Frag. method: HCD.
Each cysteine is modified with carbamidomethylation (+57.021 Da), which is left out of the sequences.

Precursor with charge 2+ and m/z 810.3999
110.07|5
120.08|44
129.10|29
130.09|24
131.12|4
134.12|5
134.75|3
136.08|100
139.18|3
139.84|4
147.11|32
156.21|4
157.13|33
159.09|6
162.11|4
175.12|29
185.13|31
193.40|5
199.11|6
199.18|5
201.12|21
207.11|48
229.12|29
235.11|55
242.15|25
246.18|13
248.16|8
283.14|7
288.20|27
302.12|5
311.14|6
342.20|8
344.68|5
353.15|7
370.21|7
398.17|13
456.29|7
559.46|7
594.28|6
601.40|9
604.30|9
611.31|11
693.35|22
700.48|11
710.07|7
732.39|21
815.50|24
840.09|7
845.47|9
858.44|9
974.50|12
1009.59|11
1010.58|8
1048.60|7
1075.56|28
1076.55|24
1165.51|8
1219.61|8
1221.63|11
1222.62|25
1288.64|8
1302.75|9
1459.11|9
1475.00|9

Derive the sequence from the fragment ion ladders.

The precursor sits at m/z 810.3999 with charge 2+, so the neutral mass is 1618.785 Da.

y series, read from the C-terminus, starting from water plus a proton (19.018):
y1 147.11: +128.09 = K
y2 246.18: +99.07 = V
y? 604.30: +358.12 = residues not identified by this step
y? 732.39: +128.09 = K
y? 845.47: +113.08 = L/I
y? 974.50: +129.03 = E
y? 1075.56: +101.06 = T
y? 1222.62: +147.06 = F
Interval from the last y ion to the full peptide (MH+): 397.17 = residues not identified by this step

Stepping through the b ions from the N-terminus, beginning from a proton (1.007):
b2 235.11: +234.10 = maybe A + Y, or F + S, or H + P; order not shown
b3 398.17: +163.06 = Y

So far the sequence reads [234.10]YFTELK[358.12]VK, with masses in place of the unread parts. Mass does not tell L from I, so L stands for either.

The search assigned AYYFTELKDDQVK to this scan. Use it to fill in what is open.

The gap of 234.10 is AY, calculated 234.100.
The gap of 358.12 is DDQ, calculated 358.112.
Whole peptide: calculated 1618.788 Da, measured 1618.785.

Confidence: 0.99
Fragment ions:
m/z 147.11: y1
m/z 246.18: y2
m/z 604.30: y5
m/z 732.39: y6
m/z 845.47: y7
m/z 974.50: y8
m/z 1075.56: y9
m/z 1222.62: y10
m/z 693.35: y11++
m/z 235.11: b2
m/z 398.17: b3
m/z 129.10: y1-H2O
m/z 130.09: y1-NH3
m/z 207.11: a2
m/z 283.14: internal YF-CO
m/z 311.14: internal YF
m/z 120.08: immonium F
m/z 136.08: immonium Y